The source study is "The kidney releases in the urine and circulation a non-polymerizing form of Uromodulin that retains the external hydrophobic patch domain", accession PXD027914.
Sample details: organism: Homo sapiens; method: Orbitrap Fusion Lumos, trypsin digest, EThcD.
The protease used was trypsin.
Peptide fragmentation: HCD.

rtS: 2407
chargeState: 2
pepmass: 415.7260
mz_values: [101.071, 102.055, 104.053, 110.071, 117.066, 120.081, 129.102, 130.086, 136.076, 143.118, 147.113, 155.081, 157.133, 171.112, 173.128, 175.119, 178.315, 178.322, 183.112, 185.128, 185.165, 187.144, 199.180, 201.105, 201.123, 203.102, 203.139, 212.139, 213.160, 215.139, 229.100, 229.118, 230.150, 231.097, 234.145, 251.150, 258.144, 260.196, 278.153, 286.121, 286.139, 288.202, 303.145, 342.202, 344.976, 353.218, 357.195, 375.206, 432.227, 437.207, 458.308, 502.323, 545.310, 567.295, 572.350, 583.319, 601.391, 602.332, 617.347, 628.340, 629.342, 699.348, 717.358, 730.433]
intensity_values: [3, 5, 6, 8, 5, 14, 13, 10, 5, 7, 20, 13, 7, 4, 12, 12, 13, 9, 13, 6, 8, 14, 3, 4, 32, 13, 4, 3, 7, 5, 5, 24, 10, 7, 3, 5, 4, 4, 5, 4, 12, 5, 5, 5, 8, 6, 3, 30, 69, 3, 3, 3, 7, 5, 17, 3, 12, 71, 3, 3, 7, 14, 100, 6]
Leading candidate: IDGIGPMK
Estimated confidence: 0.99
PTMs: none | Formula: C36H63N9O11S | Calculated monoisotopic mass: 829.4368 Da | Error: +0.8 ppm | Share of listed intensity explained: 61% | Measured neutral mass: 829.437 Da
Fragment assignments: 147.113: y1 +K, 278.153: y2 +M, 375.206: y3 +P, 432.227: y4 +G, 545.310: y5 +I, 602.332: y6 +G, 717.358: y7 +D, 229.118: b2 +ID, 286.139: b3 +G, 129.102: y1-H2O, 130.086: y1-NH3, 357.195: y3-H2O, 699.348: y7-H2O, 201.123: a2, 258.144: a3, 143.118: int. GI-CO, 155.081: int. GP, 171.112: int. GI, 201.105: int. PM-CO, 229.100: int. PM, 286.121: int. GPM, 104.053: Imm-M